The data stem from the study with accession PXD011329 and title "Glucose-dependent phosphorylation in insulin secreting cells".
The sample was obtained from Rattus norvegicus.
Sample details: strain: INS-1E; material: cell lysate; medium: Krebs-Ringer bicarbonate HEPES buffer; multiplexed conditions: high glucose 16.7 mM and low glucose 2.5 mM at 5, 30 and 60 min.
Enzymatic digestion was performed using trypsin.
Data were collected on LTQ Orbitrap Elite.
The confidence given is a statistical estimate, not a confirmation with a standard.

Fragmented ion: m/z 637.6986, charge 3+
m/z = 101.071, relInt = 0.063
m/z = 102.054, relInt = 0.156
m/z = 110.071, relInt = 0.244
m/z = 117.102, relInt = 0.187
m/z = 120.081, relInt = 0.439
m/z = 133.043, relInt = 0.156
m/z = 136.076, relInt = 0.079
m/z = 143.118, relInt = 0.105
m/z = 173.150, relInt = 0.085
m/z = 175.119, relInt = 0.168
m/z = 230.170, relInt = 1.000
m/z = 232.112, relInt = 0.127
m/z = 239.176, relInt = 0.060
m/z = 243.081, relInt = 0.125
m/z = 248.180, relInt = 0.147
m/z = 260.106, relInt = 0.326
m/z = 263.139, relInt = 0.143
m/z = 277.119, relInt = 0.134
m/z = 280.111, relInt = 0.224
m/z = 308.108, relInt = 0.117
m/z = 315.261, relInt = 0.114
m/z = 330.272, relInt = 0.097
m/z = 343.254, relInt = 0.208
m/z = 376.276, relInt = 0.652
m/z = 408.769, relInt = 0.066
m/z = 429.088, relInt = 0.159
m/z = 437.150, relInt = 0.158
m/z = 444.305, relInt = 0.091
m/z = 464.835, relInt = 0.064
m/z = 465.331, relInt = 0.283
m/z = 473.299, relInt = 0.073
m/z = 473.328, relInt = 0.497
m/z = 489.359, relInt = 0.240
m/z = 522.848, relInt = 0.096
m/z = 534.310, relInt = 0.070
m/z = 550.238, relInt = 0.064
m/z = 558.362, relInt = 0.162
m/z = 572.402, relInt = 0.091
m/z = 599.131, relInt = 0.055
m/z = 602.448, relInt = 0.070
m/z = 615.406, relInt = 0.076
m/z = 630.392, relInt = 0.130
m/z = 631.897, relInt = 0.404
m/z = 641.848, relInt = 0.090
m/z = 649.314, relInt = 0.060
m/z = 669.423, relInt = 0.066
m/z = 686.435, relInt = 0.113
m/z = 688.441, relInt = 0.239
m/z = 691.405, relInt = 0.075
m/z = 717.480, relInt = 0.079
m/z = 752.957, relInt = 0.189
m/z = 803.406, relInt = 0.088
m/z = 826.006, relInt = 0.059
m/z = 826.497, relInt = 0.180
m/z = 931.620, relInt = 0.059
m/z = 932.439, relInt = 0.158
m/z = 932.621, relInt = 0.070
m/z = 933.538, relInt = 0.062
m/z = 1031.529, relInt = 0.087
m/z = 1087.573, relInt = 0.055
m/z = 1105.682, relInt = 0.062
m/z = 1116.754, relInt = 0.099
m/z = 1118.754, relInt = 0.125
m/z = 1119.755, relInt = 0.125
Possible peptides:
1. VC(+57.02)FELFADK(+229.16)VPK(+229.16) (confident, 99%)
Mods: carbamidomethylation on C2, a TMT 6/10/11-plex tag on K9 and a TMT 6/10/11-plex tag on K12
Theoretical neutral mass: 1910.0741 Da
Error: -0.1 ppm
Explained intensity: 51%
Cleavages seen: 10 of 11
Order not shown by the fragments: V1-C2
Explained peaks:
- imm. E, 102.054
- imm. F, 120.081
- imm. C(cam), 133.043
- tag ion, 230.170
- a(2), 232.112
- b(2), 260.106
- y(1), 376.276
- int(C(+57.02)FE), 437.150
- y(4)++, 465.331
- y(2), 473.328
- y(5)++, 522.848
- y(6)++, 558.362
- y(3), 572.402
- y(7)++, 631.897
- y(8)++, 688.441
- y(9)++, 752.957
- y(10)++, 826.497